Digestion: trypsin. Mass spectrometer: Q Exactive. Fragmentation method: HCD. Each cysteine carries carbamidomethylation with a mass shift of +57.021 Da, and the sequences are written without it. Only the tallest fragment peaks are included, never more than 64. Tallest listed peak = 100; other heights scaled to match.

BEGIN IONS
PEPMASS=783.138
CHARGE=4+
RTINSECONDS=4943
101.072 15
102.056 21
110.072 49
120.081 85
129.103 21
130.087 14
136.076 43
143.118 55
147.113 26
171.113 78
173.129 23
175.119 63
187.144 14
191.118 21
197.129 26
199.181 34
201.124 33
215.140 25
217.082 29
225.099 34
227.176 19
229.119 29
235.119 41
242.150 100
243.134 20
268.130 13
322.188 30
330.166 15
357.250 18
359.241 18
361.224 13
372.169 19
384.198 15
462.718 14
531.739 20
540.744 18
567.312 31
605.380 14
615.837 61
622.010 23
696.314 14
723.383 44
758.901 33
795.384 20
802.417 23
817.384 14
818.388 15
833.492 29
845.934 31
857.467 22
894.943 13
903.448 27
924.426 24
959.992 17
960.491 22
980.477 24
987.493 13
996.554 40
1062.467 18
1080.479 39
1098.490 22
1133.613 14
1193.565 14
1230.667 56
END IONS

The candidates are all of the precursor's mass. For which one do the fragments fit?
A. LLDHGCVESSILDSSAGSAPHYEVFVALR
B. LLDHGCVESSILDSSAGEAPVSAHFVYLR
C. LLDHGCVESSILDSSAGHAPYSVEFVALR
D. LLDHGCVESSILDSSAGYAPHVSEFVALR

LLDHGCVESSILDSSAGSAPHYEVFVALR, option A.

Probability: 99%
What each peak is: 175.119 y1, 359.241 y3, 605.380 y5, 833.492 y7, 996.554 y8, 1133.613 y9, 567.312 y9^2, 1230.667 y10, 615.837 y10^2, 723.383 y13^2, 758.901 y14^2, 802.417 y15^2, 845.934 y16^2, 903.448 y17^2, 959.992 y18^2, 227.176 b2, 696.314 b6, 795.384 b7, 924.426 b8, 462.718 b8^2, 1098.490 b10, 1080.479 b10-H2O, 540.744 b10-H2O^2, 1193.565 b11-H2O, 199.181 a2, 143.118 internal-VA-CO, 171.113 internal-VA, 173.129 internal-SI-CO, 201.124 internal-SI, 217.082 internal-ES, 229.119 internal-LD, 235.119 internal-PH, 102.056 imm. E, 110.072 imm. H, 120.081 imm. F, 136.076 imm. Y, 960.491 y18^2 isotope